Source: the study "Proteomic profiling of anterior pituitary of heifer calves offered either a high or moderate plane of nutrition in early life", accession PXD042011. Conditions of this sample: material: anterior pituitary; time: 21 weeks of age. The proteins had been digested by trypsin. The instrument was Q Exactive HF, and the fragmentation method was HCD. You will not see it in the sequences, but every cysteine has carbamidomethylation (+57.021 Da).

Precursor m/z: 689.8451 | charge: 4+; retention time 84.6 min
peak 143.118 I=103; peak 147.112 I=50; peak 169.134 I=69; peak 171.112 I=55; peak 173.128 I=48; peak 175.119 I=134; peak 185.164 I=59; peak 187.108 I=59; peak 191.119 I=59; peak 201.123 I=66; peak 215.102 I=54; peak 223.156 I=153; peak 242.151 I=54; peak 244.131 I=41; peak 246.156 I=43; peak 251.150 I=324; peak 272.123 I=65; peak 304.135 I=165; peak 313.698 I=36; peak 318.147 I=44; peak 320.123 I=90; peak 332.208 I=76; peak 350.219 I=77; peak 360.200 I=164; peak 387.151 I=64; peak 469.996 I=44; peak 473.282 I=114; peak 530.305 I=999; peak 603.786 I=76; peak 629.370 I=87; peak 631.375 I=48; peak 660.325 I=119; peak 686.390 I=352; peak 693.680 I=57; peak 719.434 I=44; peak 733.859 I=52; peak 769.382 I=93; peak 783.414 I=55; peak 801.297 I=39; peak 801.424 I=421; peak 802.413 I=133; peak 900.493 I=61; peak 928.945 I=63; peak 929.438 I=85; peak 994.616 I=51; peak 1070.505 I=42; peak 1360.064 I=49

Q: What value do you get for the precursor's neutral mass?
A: (m/z − 1.00728) × 4 = 2755.351 Da.

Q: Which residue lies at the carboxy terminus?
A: R, that is, arginine.

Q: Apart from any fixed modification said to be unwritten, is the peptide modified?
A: No modifications to list.

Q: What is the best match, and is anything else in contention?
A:
#1 HLVGGERDPMNLFAFGDVDGVGINAR (prob. 99%)

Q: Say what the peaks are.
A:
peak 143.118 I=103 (int. GI-CO); peak 147.112 I=50 (unknown); peak 169.134 I=69 (unknown); peak 171.112 I=55 (int. GI); peak 173.128 I=48 (unknown); peak 175.119 I=134 (y1); peak 185.164 I=59 (unknown); peak 187.108 I=59 (int. DV-CO); peak 191.119 I=59 (unknown); peak 201.123 I=66 (unknown); peak 215.102 I=54 (int. DV); peak 223.156 I=153 (a2); peak 242.151 I=54 (unknown); peak 244.131 I=41 (unknown); peak 246.156 I=43 (y2); peak 251.150 I=324 (b2); peak 272.123 I=65 (int. GDV); peak 304.135 I=165 (unknown); peak 313.698 I=36 (unknown); peak 318.147 I=44 (unknown); peak 320.123 I=90 (int. FGD); peak 332.208 I=76 (b3-H2O); peak 350.219 I=77 (b3); peak 360.200 I=164 (y3); peak 387.151 I=64 (int. GDVD); peak 469.996 I=44 (unknown); peak 473.282 I=114 (y4); peak 530.305 I=999 (y5); peak 603.786 I=76 (b11 2+); peak 629.370 I=87 (y6); peak 631.375 I=48 (unknown); peak 660.325 I=119 (b12 2+); peak 686.390 I=352 (y7); peak 693.680 I=57 (unknown); peak 719.434 I=44 (unknown); peak 733.859 I=52 (b13 2+); peak 769.382 I=93 (b14 2+); peak 783.414 I=55 (y8-H2O); peak 801.297 I=39 (unknown); peak 801.424 I=421 (y8); peak 802.413 I=133 (unknown); peak 900.493 I=61 (y9); peak 928.945 I=63 (b17 2+); peak 929.438 I=85 (unknown); peak 994.616 I=51 (unknown); peak 1070.505 I=42 (unknown); peak 1360.064 I=49 (unknown)

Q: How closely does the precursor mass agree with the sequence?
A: Theoretical m/z 689.8448; mass error +0.5 ppm.

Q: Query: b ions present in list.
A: b2, b3, b11, b12, b13, b14 and b17.